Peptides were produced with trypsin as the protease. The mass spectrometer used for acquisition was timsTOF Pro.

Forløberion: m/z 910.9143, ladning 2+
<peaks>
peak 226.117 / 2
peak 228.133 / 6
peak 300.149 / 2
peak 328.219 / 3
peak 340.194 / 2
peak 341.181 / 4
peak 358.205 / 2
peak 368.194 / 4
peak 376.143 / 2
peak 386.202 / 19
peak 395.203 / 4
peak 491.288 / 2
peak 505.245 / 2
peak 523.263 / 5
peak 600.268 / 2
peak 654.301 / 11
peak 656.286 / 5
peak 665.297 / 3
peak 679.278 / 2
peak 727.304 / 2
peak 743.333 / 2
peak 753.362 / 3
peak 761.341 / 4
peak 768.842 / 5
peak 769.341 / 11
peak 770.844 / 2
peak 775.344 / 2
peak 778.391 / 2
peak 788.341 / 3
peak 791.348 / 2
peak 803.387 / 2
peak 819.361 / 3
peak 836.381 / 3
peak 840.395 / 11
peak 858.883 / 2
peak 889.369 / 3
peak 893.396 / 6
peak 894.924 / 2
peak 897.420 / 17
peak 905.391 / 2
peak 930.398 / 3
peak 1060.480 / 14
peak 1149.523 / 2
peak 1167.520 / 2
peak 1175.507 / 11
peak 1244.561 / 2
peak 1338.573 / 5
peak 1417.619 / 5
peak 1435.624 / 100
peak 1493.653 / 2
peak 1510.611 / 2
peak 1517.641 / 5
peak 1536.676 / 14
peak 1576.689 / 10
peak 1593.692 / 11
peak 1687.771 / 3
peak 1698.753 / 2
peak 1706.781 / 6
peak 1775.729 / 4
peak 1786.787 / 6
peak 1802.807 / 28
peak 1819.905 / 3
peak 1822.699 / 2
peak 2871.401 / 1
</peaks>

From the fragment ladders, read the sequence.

Converting the precursor at m/z 910.9143 (2+) to neutral mass gives 1819.814 Da.

y series, read from the C-terminus, starting from water plus a proton (19.018):
y(n) 395.203: +376.185 = a stretch of undetermined residues
y(n) 523.263: +128.060 = Q
y(n) 654.301: +131.038 = M
y(n) 753.362: +99.061 = V
y(n) 840.395: +87.033 = S
y(n) 897.420: +57.025 = G
y(n) 1060.480: +163.060 = Y
y(n) 1175.507: +115.027 = D
y(n) 1338.573: +163.066 = Y
y(n) 1435.624: +97.051 = P
y(n) 1536.676: +101.052 = T
y(n) 1593.692: +57.016 = G
y(n) 1706.781: +113.089 = L/I
Remaining mass between the last y ion and MH+: 114.04 = N

b series, N-terminal end first, starting from the mass of a proton (1.007):
b2 228.133: +227.126 = a mass that would fit A + R, or L/I + N, or Q + V
b4 386.202: +158.069 = a mass that would fit A + S, or G + T
b(n) 761.341: +375.139 = a stretch of undetermined residues
b(n) 1167.520: +406.179 = a stretch of undetermined residues

Reading, N- to C-terminus: NLGTPYDYGSVMQ<376.185> (unresolved stretches are given as masses). Each L may be isoleucine.

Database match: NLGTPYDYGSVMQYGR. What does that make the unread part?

376.185: YGR, 376.186 by calculation
Its calculated mass is 1819.820 Da, and the precursor gives 1819.814.

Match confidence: high
Interpreted peaks: 228.133 = b2 | 358.205 = a4 | 368.194 = b4-H2O | 386.202 = b4 | 395.203 = y3 | 505.245 = y4-H2O | 523.263 = y4 | 654.301 = y5 | 743.333 = b7-H2O | 753.362 = y6 | 761.341 = b7 | 768.842 = y13^2+ | 788.341 = y14-H2O^2+ | 840.395 = y7 | 897.420 = y8 | 1060.480 = y9 | 1149.523 = b11-H2O | 1167.520 = b11 | 1175.507 = y10 | 1338.573 = y11 | 1417.619 = y12-H2O | 1435.624 = y12 | 1536.676 = y13 | 1576.689 = y14-NH3 | 1593.692 = y14 | 1706.781 = y15